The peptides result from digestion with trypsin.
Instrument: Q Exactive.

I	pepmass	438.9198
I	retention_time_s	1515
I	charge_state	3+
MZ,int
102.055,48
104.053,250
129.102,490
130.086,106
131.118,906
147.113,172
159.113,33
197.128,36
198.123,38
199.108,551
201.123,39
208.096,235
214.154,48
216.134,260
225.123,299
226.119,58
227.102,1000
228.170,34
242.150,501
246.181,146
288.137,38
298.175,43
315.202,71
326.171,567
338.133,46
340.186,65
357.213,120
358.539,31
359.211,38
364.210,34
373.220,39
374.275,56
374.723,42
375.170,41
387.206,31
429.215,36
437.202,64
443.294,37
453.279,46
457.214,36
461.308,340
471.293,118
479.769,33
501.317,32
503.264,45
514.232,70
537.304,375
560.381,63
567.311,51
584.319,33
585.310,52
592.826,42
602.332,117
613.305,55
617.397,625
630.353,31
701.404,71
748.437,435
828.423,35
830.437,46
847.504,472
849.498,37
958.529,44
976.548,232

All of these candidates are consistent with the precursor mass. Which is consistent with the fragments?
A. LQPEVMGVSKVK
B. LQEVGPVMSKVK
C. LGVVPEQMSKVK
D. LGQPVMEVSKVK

A.

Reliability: 0.99
Peak identities:
m/z 147.113: y1
m/z 246.181: y2
m/z 374.275: y3
m/z 461.308: y4
m/z 560.381: y5
m/z 617.397: y6
m/z 748.437: y7
m/z 374.723: y7 2+
m/z 847.504: y8
m/z 976.548: y9
m/z 537.304: y10 2+
m/z 358.539: y10 3+
m/z 242.150: b2
m/z 567.311: b5
m/z 129.102: y1-H2O
m/z 130.086: y1-NH3
m/z 228.170: y2-H2O
m/z 443.294: y4-H2O
m/z 958.529: y9-H2O
m/z 479.769: y9-H2O 2+
m/z 592.826: y11-NH3 2+
m/z 225.123: b2-NH3
m/z 214.154: a2
m/z 198.123: int. QP-CO
m/z 199.108: int. PE-CO
m/z 216.134: int. SK
m/z 226.119: int. QP
m/z 227.102: int. PE
m/z 288.137: int. VMG
m/z 315.202: int. VSK
m/z 326.171: int. PEV
m/z 375.170: int. MGVS
m/z 387.206: int. VMGV
m/z 457.214: int. PEVM
m/z 514.232: int. PEVMG
m/z 613.305: int. PEVMGV
m/z 102.055: E immonium
m/z 104.053: M immonium